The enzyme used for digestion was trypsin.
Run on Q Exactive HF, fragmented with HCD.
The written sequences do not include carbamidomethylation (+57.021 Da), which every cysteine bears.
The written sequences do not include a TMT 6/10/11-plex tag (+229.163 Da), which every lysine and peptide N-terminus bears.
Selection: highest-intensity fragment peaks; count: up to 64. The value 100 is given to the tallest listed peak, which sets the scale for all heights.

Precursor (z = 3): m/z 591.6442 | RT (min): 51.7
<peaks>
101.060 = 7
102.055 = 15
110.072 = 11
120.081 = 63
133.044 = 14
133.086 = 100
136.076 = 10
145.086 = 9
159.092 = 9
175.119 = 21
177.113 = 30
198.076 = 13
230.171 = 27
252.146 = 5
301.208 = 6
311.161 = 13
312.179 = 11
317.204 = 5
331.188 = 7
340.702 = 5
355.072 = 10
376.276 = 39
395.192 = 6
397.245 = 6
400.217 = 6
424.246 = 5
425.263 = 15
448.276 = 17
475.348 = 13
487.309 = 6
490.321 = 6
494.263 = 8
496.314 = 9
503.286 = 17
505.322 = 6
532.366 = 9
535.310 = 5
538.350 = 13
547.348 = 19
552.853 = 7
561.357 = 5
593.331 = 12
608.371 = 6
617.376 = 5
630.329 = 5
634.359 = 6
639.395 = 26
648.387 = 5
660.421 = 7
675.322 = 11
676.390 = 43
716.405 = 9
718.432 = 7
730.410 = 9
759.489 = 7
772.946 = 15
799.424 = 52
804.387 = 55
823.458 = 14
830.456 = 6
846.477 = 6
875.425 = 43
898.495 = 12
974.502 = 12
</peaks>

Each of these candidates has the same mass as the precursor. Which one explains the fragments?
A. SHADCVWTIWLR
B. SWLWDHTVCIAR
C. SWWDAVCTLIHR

C = SWWDAVCTLIHR.

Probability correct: 99%
Explained peaks: 804.387 b4; 799.424 y6; 875.425 b5; 230.171 intact tag; 639.395 y5; 175.119 y1; 503.286 b2; 425.263 y3; 133.044 immonium C(cam); 538.350 y4; 898.495 y7; 974.502 b6; 312.179 y2; 110.072 immonium H; 159.092 immonium W; 400.217 y6^2+; 317.204 b1